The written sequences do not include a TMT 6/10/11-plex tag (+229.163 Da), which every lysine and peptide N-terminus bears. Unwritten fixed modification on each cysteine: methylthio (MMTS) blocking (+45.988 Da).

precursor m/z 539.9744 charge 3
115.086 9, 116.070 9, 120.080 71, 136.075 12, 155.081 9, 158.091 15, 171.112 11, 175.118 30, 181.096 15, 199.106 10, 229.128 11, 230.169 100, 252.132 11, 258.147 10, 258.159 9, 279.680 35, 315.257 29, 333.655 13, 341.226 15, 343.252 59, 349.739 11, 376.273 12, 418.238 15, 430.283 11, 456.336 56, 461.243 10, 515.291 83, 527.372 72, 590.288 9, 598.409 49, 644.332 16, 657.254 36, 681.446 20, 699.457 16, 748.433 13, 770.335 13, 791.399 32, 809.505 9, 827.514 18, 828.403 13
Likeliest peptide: ILAATQFEPTAAR, 0.99
Precursor mass error: -4.6 ppm
Matched intensity: 75%
Stretches of unproven order: T10-A12
Assignments:
115.086 9 <n/a>, 116.070 9 <n/a>, 120.080 71 <immonium F>, 136.075 12 <n/a>, 155.081 9 <n/a>, 158.091 15 <y_1-NH3>, 171.112 11 <internal PT-CO>, 175.118 30 <y_1>, 181.096 15 <internal PT-H2O>, 199.106 10 <internal PT>, 229.128 11 <y_2-NH3>, 230.169 100 <whole tag>, 252.132 11 <n/a>, 258.147 10 <y_5^2>, 258.159 9 <n/a>, 279.680 35 <n/a>, 315.257 29 <a_1>, 333.655 13 <n/a>, 341.226 15 <n/a>, 343.252 59 <b_1>, 349.739 11 <n/a>, 376.273 12 <n/a>, 418.238 15 <y_4>, 430.283 11 <n/a>, 456.336 56 <b_2>, 461.243 10 <n/a>, 515.291 83 <y_5>, 527.372 72 <b_3>, 590.288 9 <n/a>, 598.409 49 <b_4>, 644.332 16 <y_6>, 657.254 36 <n/a>, 681.446 20 <b_5-H2O>, 699.457 16 <b_5>, 748.433 13 <n/a>, 770.335 13 <n/a>, 791.399 32 <y_7>, 809.505 9 <b_6-H2O>, 827.514 18 <b_6>, 828.403 13 <n/a>

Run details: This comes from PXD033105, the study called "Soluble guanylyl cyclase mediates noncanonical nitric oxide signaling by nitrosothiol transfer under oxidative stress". The study's record names Mus musculus and Rattus norvegicus. Proteolysis: trypsin. Analysis was carried out on Q Exactive HF.